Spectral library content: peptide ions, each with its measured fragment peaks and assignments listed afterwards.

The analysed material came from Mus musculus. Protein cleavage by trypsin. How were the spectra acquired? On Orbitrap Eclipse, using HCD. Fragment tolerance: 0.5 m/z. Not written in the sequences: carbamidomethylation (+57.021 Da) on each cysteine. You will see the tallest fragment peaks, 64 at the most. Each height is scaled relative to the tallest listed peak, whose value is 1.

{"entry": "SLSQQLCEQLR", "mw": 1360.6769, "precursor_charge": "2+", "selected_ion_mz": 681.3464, "mzs": [199.04, 201.15, 204.09, 207.15, 208.13, 209.15, 216.12, 225.21, 235.15, 237.14, 242.20, 243.19, 270.18, 288.19, 329.22, 344.19, 385.12, 402.32, 403.25, 416.24, 473.89, 480.59, 492.67, 506.18, 507.22, 509.22, 520.38, 528.86, 544.18, 545.22, 551.75, 553.13, 560.65, 581.29, 587.35, 597.31, 605.20, 606.67, 628.25, 629.32, 641.24, 663.31, 664.24, 672.20, 705.36, 721.41, 734.22, 791.45, 792.38, 818.54, 844.35, 845.35, 847.45, 862.50, 863.55, 890.45, 929.42, 946.54, 948.38, 959.50, 960.47, 961.35, 1057.61, 1074.57], "intensities": [0.071, 0.233, 0.090, 0.071, 0.069, 0.097, 0.152, 0.075, 0.104, 0.085, 0.401, 0.131, 0.067, 0.110, 0.075, 0.144, 0.074, 0.226, 0.104, 0.130, 0.075, 0.095, 0.085, 0.137, 0.142, 0.092, 0.086, 0.130, 0.075, 0.153, 0.163, 0.124, 0.553, 0.068, 0.121, 0.075, 0.108, 0.105, 0.076, 0.080, 0.101, 0.120, 0.074, 0.082, 0.492, 0.080, 0.072, 0.098, 0.133, 0.614, 0.077, 0.100, 0.092, 0.109, 0.144, 0.073, 0.134, 0.512, 0.329, 0.372, 1.000, 0.212, 0.114, 0.162], "ann": ["", "b2", "", "", "", "", "", "", "", "", "", "", "", "b3 or y2", "", "", "", "", "", "b4 or y3", "y7^2+", "", "", "", "", "", "", "", "b5", "y4", "", "", "", "y9^2+", "", "", "", "", "", "", "", "", "", "", "y5", "", "", "", "", "y6", "", "", "", "", "", "", "b8-17", "y7", "", "", "", "", "", "y8"]}
Confidence in the match: very strong